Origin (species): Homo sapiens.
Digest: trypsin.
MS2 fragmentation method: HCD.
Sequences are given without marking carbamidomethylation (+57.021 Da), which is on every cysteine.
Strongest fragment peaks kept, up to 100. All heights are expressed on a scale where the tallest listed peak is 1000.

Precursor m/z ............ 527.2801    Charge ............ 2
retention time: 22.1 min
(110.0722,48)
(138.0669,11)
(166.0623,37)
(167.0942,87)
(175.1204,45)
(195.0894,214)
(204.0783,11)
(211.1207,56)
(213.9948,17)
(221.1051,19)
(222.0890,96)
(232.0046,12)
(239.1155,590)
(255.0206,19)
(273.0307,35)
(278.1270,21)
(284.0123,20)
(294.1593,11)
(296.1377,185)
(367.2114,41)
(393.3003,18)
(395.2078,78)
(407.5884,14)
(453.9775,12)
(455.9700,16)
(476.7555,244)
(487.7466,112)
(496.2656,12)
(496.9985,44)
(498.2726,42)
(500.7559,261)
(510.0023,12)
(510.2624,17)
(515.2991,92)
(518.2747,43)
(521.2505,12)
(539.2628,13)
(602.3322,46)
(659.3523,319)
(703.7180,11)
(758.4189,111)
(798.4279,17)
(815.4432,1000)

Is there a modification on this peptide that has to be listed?
No, there is none to report.

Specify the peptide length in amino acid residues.
Number of residues: 11.

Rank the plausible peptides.
THGVGSPGSVR - firm, 99%

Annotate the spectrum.
175.1204 -> y1; 515.2991 -> y5; 602.3322 -> y6; 659.3523 -> y7; 758.4189 -> y8; 815.4432 -> y9; 476.7555 -> y10 2+; 239.1155 -> b2; 296.1377 -> b3; 395.2078 -> b4; 539.2628 -> b6; 498.2726 -> y5-NH3; 221.1051 -> b2-H2O; 278.1270 -> b3-H2O; 521.2505 -> b6-H2O; 211.1207 -> a2; 367.2114 -> a4; 518.2747 -> parent-H2O 2+; 167.0942 -> HG-CO internal; 195.0894 -> HG internal; 294.1593 -> HGV internal; 110.0722 -> immonium H

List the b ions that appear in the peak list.
b2, b3, b4 and b6.